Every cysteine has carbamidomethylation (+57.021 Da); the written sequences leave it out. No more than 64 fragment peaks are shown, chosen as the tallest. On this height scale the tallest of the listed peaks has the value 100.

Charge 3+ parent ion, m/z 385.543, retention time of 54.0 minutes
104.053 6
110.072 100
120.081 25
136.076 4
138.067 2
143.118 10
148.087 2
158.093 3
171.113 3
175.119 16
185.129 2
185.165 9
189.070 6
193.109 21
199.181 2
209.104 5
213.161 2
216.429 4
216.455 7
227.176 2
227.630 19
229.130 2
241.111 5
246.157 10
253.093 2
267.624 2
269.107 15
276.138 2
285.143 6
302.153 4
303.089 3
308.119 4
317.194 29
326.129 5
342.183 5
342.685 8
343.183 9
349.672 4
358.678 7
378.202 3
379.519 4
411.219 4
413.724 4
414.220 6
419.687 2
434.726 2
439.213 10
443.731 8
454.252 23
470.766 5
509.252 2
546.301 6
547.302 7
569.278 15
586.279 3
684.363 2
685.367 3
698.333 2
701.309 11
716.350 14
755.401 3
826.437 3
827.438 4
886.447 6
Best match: GGERRQAAPGR
Reliability: 0.90
Not ruled out: none found
Mods: none | Calculated monoisotopic mass: 1153.6065 Da | Intensity explained: 16% | Cleavages seen: 4 of 10 | Species: Homo sapiens | Observed mass: 1153.607 Da | Order taken from the database: G1-Q6, P9-G10
Fragment assignments:
y1-NH3	158.09
y1	175.12
y5-NH3 2+	227.63
b6 2+	342.69
b7 2+	378.20
b8 2+	413.72
y5-NH3	454.25
b6	684.36
b7	755.40
b8	826.44

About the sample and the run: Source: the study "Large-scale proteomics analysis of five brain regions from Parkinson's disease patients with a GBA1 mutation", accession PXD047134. The sample is from Homo sapiens. Sample details: material: brain tissue; clinical group: idiopathic Parkinson's disease. Cleaved with trypsin. The mass spectrometer used was Q Exactive HF, with HCD as the fragmentation method.